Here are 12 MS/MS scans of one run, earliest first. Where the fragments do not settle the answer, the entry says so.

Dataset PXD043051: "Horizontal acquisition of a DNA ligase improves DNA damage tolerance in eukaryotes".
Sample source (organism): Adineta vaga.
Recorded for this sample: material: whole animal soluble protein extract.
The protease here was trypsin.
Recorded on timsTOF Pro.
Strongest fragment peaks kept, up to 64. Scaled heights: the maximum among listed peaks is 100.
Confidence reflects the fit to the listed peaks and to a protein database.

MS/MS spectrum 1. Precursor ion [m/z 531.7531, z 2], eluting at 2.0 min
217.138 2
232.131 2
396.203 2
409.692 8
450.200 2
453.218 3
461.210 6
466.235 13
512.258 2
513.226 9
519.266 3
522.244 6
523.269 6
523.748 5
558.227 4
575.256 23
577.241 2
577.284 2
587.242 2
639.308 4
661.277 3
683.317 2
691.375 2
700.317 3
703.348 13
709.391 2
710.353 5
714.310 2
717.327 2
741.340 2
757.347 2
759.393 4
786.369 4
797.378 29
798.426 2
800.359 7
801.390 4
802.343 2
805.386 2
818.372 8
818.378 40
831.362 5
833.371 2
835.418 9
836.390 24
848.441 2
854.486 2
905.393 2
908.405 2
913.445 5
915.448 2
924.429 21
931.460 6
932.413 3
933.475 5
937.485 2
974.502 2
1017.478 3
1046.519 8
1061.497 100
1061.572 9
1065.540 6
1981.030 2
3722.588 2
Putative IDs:
1. MLDKNNDGR	99%
Peak assignments:
- a2+, 217.138
- y7++, 409.692
- y4+, 461.210
- y8++, 466.235
- y5-NH3+, 558.227
- y5+, 575.256
- y6+, 703.348
- y7-H2O+, 800.359
- y7+, 818.372
- b7+, 831.362
- y8-H2O+, 913.445
- y8+, 931.460

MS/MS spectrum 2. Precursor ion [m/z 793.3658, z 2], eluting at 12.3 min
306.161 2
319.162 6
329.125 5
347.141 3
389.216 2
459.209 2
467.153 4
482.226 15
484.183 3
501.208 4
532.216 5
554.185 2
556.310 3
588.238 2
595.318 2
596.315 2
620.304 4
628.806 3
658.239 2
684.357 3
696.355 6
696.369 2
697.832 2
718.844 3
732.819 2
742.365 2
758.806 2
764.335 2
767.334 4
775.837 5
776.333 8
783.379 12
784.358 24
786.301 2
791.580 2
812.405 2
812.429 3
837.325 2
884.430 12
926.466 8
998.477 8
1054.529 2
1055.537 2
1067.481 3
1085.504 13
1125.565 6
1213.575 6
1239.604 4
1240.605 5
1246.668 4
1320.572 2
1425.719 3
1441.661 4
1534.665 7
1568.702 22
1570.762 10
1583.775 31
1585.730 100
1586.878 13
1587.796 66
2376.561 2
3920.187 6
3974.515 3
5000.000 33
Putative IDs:
1. C(+57.02)SVNAQNQQHIMR	90%
Peak assignments:
- y2+, 306.161
- b3-H2O+, 329.125
- b3+, 347.141
- b5+, 532.216
- y4+, 556.310
- y10++, 620.304
- y5+, 684.357
- precursor-H2O++, 784.358
- y6+, 812.429
- y7+, 926.466
- y8+, 1054.529
- y8+ iso1, 1055.537
- y9+, 1125.565
- y10+, 1239.604
- y10+ iso1, 1240.605
- y12+, 1425.719
- precursor+, 1585.730

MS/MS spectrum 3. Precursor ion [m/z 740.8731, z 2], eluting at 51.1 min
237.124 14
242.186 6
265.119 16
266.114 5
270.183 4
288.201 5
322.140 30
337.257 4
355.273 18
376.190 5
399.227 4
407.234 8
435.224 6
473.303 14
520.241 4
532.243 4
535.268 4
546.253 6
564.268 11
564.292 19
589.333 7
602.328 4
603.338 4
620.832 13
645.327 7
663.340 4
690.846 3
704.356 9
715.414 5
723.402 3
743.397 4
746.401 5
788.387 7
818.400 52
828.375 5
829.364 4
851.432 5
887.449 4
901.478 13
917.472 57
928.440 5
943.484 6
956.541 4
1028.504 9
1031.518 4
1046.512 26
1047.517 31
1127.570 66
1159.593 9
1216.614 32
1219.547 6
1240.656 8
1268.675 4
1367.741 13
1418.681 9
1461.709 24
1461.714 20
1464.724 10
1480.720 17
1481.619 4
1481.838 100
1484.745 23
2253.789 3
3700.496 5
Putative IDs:
1. TYGIEVNDDSVIR	99%
Peak assignments:
- a2+, 237.124
- b2+, 265.119
- y2+, 288.201
- b3+, 322.140
- internal GIEV, 399.227
- b4+, 435.224
- b5-H2O+, 546.253
- b5+, 564.268
- y5+, 589.333
- b6-H2O+, 645.327
- b6+, 663.340
- y6+, 704.356
- y7+, 818.400
- y8+, 917.472
- y9-H2O+, 1028.504
- y9+, 1046.512
- y9+ iso1, 1047.517
- y10+, 1159.593
- y11+, 1216.614
- precursor+, 1480.720

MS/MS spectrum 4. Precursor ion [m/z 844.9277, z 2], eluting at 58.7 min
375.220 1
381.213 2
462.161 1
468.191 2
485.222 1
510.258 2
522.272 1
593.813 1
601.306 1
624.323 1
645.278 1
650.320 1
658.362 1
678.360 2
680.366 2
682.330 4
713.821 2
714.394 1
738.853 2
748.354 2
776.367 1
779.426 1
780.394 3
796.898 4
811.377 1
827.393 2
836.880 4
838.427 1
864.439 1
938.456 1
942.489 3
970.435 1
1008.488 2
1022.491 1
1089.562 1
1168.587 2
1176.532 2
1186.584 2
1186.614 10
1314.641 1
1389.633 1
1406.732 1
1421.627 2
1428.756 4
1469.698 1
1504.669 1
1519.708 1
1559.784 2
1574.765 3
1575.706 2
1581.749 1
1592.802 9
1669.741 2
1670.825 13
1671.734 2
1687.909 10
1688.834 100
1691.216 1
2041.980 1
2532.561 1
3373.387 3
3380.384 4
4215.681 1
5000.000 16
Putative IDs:
1. EMNKPFYVAVESFK	90%
Peak assignments:
- y3+, 381.213
- b4-H2O+, 485.222
- y4+, 510.258
- y10++, 593.813
- y6+, 680.366
- y7+, 779.426
- y13++, 780.394
- y8+, 942.489
- y9+, 1089.562
- y10-H2O+, 1168.587
- y10+, 1186.614
- y12+, 1428.756
- y13+, 1559.784
- precursor+, 1688.834

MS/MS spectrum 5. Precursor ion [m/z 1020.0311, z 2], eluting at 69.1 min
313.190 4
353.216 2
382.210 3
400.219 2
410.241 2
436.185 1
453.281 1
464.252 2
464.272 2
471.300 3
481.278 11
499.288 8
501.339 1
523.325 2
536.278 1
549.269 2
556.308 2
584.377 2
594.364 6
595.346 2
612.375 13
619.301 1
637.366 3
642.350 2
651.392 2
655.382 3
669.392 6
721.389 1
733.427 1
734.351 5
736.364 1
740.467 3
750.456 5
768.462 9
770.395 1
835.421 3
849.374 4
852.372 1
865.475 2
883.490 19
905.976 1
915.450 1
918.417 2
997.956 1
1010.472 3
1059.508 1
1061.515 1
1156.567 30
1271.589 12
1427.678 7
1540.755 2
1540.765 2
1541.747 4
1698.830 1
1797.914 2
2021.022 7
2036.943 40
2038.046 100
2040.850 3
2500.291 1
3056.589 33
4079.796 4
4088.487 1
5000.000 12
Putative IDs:
1. LQASVIGVDPPLDGGAIEC(+57.02)K	99%
Peak assignments:
- b3+, 313.190
- b4-H2O+, 382.210
- b4+, 400.219
- y3+, 436.185
- b5-H2O+, 481.278
- b5+, 499.288
- y4+, 549.269
- a6+, 584.377
- b6-H2O+, 594.364
- b6-NH3+, 595.346
- b6+, 612.375
- b7+, 669.392
- y7+, 734.351
- a8+, 740.467
- b8-H2O+, 750.456
- b8+, 768.462
- y8+, 849.374
- b9-H2O+, 865.475
- b9+, 883.490
- y10+, 1059.508
- y11+, 1156.567
- y12+, 1271.589
- y14+, 1427.678
- y15+, 1540.765
- y18+, 1797.914

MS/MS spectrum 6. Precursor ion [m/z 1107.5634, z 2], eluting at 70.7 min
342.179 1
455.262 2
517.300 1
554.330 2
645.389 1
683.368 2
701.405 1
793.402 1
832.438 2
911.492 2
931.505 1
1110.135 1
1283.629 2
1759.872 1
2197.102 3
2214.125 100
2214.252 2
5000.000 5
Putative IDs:
1. GVNAIVFMVDAADHEKLDAAK	90%
Peak assignments:
- b4+, 342.179
- b5+, 455.262
- y5+, 517.300
- b6+, 554.330
- y6+, 645.389
- b7+, 701.405
- b8+, 832.438
- y8+, 911.492
- b9+, 931.505
- y12+, 1283.629
- y16+, 1759.872
- precursor+, 2214.125

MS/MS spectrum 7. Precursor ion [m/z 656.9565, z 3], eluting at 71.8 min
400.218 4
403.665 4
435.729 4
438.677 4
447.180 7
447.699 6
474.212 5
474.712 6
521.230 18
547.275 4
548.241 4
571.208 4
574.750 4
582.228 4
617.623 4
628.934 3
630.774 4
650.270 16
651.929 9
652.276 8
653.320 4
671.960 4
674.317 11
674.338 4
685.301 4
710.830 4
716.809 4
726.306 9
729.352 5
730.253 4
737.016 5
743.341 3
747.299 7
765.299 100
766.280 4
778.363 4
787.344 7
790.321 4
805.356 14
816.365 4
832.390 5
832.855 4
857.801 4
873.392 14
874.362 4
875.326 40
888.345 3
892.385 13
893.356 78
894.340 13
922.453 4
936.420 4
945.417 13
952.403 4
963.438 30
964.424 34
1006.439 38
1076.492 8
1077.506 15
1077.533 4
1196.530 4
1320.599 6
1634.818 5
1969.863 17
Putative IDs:
1. MKIDDAMSAIQDEWC(+57.02)R	99%
Peak assignments:
- internal SAIQ, 400.218
- y6++, 447.180
- y3+, 521.230
- y4+, 650.270
- b6+, 674.317
- y5+, 765.299
- b7-H2O+, 787.344
- y13-NH3++, 790.321
- b7+, 805.356
- b8+, 892.385
- y6+, 893.356
- b9-H2O+, 945.417
- b9+, 963.438
- y7+, 1006.439

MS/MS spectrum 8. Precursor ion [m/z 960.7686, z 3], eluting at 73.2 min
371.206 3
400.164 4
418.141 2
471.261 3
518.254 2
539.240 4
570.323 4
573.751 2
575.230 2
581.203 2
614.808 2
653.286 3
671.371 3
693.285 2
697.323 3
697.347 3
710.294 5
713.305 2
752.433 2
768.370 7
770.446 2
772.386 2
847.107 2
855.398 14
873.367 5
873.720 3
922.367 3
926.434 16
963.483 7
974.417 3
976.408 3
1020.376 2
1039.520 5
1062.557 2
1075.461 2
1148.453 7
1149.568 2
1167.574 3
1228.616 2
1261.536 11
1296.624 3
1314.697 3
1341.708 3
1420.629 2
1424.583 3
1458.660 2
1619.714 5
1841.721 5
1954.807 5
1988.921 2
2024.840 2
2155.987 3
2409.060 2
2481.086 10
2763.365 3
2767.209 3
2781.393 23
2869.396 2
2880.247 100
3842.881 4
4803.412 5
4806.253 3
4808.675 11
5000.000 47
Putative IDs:
1. DFHPC(+57.02)SFEQIYC(+57.02)EQLASAYYSHK	90%
Peak assignments:
- y3+, 371.206
- b3+, 400.164
- internal C(+57.02)EQ, 418.141
- internal YC(+57.02)EQ, 581.203
- y5+, 697.323
- y6+, 768.370
- y7+, 855.398
- y8+, 926.434
- b8+, 1020.376
- y9+, 1039.520
- b9+, 1148.453
- y10-H2O+, 1149.568
- y10+, 1167.574
- b10+, 1261.536
- y11+, 1296.624
- b11+, 1424.583
- y13+, 1619.714
- b14+, 1841.721
- b15+, 1954.807
- y20+, 2481.086
- precursor+, 2880.247
Looks chimeric with: TQQLVSLSEQNLVDC(+57.02)STTYGNFGC(+57.02)R [z=3] - y4+ 539.240, b5+ 570.323, y5+ 653.286, y7+ 873.367, y8+ 974.417, y9+ 1075.461, b11+ 1228.616

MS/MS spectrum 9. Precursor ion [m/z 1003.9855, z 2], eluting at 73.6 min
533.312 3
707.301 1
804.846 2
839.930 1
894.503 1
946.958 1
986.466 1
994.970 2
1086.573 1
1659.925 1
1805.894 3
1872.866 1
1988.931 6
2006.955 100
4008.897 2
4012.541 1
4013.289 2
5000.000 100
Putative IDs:
1. NSEFQTVDKFYDC(+57.02)LLK	90%
Peak assignments:
- y4+, 533.312
- b6+, 707.301
- y15++, 946.958
- precursor-H2O++, 994.970
- y8+, 1086.573
- y14+, 1805.894
- precursor+, 2006.955

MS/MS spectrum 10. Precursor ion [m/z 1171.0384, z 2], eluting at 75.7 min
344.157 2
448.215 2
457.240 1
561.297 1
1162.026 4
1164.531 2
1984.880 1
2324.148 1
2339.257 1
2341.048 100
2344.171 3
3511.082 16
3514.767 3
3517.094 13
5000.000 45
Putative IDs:
1. DQLC(+57.02)GPLFDEFESHQIYSR	60%
Peak assignments:
- precursor-H2O++, 1162.026
- y16+, 1984.880
- precursor+, 2341.048

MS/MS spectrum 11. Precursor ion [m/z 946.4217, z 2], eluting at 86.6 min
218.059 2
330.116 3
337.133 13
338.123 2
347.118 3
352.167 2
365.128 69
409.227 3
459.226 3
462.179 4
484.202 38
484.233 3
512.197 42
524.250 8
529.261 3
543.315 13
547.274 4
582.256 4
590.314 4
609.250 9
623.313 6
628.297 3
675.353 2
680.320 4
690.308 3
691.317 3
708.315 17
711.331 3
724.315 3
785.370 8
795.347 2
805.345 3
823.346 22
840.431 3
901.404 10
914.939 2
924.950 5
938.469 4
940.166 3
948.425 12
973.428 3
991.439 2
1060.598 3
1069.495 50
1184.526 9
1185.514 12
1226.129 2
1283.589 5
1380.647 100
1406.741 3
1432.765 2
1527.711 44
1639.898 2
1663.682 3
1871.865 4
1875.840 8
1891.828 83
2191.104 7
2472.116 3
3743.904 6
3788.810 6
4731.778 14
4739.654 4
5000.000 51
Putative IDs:
1. C(+57.02)GFFPVDPADYVDAYR	99%
Peak assignments:
- b2+, 218.059
- a3+, 337.133
- b3-H2O+, 347.118
- internal GFF, 352.167
- b3+, 365.128
- y3+, 409.227
- internal FPVD, 459.226
- a4+, 484.202
- b4+, 512.197
- y4+, 524.250
- b5+, 609.250
- y5+, 623.313
- a6+, 680.320
- b6-H2O+, 690.308
- b6+, 708.315
- a7+, 795.347
- b7-H2O+, 805.345
- b7+, 823.346
- y7+, 901.404
- b9-H2O+, 973.428
- b9+, 991.439
- y9+, 1069.495
- y10+, 1184.526
- y11+, 1283.589
- y12+, 1380.647
- y13+, 1527.711
- precursor+, 1891.828

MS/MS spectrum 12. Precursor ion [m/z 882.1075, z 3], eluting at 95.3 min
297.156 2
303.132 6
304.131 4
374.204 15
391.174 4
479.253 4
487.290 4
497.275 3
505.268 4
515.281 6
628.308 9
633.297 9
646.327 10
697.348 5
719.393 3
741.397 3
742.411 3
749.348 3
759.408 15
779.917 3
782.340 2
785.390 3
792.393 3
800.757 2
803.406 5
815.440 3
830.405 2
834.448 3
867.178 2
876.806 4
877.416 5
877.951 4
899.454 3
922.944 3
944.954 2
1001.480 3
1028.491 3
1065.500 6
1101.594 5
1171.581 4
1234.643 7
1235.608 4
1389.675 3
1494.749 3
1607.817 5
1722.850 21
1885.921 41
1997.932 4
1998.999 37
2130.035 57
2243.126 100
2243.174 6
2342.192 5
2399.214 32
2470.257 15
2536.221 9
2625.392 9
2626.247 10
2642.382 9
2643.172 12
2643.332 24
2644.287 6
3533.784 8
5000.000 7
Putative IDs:
1. SSAGVLFIFDITKPWTWDYIER	90%
Peak assignments:
- b4+, 303.132
- a6+, 487.290
- b6-H2O+, 497.275
- b6+, 515.281
- y9++, 633.297
- y10++, 697.348
- b21++, 1235.608
- y11+, 1494.749
- y12+, 1607.817
- y13+, 1722.850
- y16+, 2130.035
- y17+, 2243.174
- y18+, 2342.192
- y19+, 2399.214
- b21+, 2470.257